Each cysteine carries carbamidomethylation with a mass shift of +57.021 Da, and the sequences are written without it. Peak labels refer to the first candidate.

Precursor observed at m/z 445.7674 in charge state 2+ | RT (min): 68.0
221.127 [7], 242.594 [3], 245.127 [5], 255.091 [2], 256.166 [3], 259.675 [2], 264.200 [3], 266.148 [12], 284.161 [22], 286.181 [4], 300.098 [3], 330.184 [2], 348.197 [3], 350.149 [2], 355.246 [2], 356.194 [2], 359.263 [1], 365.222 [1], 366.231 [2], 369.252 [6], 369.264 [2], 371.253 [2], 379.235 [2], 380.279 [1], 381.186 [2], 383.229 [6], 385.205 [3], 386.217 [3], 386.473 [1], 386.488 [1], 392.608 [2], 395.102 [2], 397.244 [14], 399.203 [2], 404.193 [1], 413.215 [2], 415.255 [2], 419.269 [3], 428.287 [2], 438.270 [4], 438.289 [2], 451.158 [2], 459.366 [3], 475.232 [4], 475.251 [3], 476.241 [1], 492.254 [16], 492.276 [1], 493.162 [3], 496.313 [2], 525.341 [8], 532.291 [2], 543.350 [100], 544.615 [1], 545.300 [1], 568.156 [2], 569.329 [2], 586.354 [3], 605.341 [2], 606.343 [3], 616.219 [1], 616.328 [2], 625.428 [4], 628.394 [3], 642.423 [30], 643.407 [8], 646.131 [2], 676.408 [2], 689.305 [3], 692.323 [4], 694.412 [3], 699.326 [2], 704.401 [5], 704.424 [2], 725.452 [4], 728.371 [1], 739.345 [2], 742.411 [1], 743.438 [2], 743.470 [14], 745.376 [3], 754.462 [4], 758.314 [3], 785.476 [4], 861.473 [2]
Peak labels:
359.263: y3 +VLK
543.350: y5 +PS
642.423: y6 +V
743.470: y7 +T
348.197: b3 +FTV
428.287: y4-H2O
525.341: y5-H2O
725.452: y7-H2O
330.184: b3-H2O
221.127: a2
284.161: internal-VPS
383.229: internal-VPSV
397.244: internal-PSVL
ID: FTVPSVLK (prob. 0.95)
Theoretical neutral mass: 889.5273 Da
Intensity explained: 52%
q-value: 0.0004
Observed mass: 889.520 Da
Stretches of unproven order: P4-S5, V6-K8

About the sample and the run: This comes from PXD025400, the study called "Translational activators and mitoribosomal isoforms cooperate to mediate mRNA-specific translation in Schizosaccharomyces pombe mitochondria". The sample under study is from Schizosaccharomyces pombe 927. Sample conditions: material: mitochondria; extract: anti-cMyc immunoprecipitate. Peptides were produced with trypsin as the protease. The spectra were recorded on timsTOF Pro.